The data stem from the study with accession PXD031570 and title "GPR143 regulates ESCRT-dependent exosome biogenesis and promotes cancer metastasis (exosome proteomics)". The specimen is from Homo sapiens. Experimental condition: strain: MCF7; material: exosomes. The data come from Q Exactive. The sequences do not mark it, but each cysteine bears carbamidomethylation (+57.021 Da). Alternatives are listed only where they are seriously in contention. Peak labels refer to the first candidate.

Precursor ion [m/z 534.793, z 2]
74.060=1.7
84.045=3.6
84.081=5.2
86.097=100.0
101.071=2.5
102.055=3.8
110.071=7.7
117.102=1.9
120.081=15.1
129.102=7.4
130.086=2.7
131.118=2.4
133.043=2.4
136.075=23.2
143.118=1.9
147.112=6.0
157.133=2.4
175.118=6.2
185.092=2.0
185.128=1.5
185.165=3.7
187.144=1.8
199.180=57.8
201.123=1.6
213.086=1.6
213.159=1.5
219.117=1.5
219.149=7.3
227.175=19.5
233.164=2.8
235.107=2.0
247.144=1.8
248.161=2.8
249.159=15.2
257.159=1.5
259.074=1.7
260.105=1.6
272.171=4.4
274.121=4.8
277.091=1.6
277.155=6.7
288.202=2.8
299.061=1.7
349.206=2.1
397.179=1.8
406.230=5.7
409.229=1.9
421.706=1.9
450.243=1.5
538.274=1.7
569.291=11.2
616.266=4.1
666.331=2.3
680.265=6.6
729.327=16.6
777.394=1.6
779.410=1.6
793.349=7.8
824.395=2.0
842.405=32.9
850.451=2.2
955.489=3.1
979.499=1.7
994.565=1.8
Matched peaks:
m/z 74.060: imm(T)
m/z 84.081: imm(K-NH3)
m/z 86.097: imm(L/I)
m/z 129.102: y1-H2O
m/z 130.086: y1-NH3
m/z 133.043: imm(C(cam))
m/z 136.075: imm(Y)
m/z 147.112: y1
m/z 199.180: a2
m/z 227.175: b2
m/z 248.161: y2
m/z 274.121: int(LC)
m/z 349.206: y3
m/z 406.230: y4
m/z 421.706: y7^2
m/z 569.291: y5
m/z 729.327: y6
m/z 824.395: y7-H2O
m/z 842.405: y7
m/z 955.489: y8
Call: LILCYGTTK
Confidence in the match: 0.99
Cleavages seen: 8 of 8
Protein match: Mediator of RNA polymerase II transcription subunit 14 (MED14, O60244)
Order not shown by the fragments: none